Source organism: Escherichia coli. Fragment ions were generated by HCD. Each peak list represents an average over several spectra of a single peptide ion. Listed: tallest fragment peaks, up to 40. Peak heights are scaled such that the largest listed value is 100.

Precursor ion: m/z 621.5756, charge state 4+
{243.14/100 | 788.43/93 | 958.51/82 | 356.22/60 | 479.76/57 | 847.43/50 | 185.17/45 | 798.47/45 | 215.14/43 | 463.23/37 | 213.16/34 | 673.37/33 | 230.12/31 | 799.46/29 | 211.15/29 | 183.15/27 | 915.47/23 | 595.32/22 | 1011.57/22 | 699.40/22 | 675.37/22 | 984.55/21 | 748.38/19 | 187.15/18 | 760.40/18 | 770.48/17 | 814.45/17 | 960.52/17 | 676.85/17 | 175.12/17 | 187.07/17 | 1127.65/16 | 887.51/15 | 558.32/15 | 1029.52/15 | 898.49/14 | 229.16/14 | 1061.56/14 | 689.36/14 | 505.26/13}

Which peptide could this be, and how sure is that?
FQRVPAVWFYGATLSAMHFVR (99%)

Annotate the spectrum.
175.12 (y1), 230.12 (GAT internal), 558.32 (y4), 595.32 (y11^2), 676.85 (y12^2), 689.36 (y5), 699.40 (b6), 760.40 (y6), 770.48 (a7), 798.47 (b7), 847.43 (y7), 960.52 (y8), 984.55 (b8), 1061.56 (y9)